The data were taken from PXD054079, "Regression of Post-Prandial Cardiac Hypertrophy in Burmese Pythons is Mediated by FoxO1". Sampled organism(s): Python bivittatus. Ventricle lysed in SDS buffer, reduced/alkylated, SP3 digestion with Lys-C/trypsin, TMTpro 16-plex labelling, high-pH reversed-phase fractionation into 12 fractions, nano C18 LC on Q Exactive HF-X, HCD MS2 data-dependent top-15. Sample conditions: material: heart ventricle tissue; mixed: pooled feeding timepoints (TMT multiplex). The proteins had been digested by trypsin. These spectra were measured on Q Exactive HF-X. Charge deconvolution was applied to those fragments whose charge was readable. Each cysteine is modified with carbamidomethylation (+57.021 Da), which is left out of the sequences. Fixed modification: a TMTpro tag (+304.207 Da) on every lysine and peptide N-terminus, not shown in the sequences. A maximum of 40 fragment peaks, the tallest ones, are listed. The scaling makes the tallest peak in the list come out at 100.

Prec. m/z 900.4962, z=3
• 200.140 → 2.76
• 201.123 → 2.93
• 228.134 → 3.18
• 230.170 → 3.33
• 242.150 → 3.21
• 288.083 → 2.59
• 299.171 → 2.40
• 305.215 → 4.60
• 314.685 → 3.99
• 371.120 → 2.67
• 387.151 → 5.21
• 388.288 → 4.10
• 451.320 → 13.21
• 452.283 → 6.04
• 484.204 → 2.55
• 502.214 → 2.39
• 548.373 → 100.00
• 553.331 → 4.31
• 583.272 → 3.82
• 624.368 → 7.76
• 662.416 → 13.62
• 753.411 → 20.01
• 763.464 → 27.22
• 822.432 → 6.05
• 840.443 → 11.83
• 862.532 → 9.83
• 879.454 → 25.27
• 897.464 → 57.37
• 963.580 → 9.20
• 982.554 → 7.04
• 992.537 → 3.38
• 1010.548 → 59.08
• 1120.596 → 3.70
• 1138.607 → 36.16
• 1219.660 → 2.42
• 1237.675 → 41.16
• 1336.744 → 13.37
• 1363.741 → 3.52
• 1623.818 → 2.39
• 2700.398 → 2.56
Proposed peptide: FTAESGIQVVGDDLTVTNPK [99%]
PTMs: only the fixed ones; Elemental formula: C107[13C]14H197N25[15N]4O39; Precursor mass error: -0.3 ppm; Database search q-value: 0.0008
Ions assigned:
| m/z | ion |
|---|---|
| 200.140 | int(QV-CO) |
| 201.123 | int(TV) |
| 228.134 | int(QV) |
| 242.150 | int(IQ) |
| 288.083 | int(GDD) |
| 299.171 | int(GIQ) |
| 305.215 | intact tag |
| 387.151 | int(VGDD) |
| 451.320 | y1 |
| 452.283 | b1 |
| 548.373 | y2 |
| 553.331 | b2 |
| 624.368 | b3 |
| 662.416 | y3 |
| 753.411 | b4 |
| 763.464 | y4 |
| 822.432 | b5-H2O |
| 840.443 | b5 |
| 862.532 | y5 |
| 879.454 | b6-H2O |
| 897.464 | b6 |
| 963.580 | y6 |
| 982.554 | a7 |
| 992.537 | b7-H2O |
| 1010.548 | b7 |
| 1120.596 | b8-H2O |
| 1138.607 | b8 |
| 1219.660 | b9-H2O |
| 1237.675 | b9 |
| 1336.744 | b10 |
| 1363.741 | y10 |
| 1623.818 | b13 |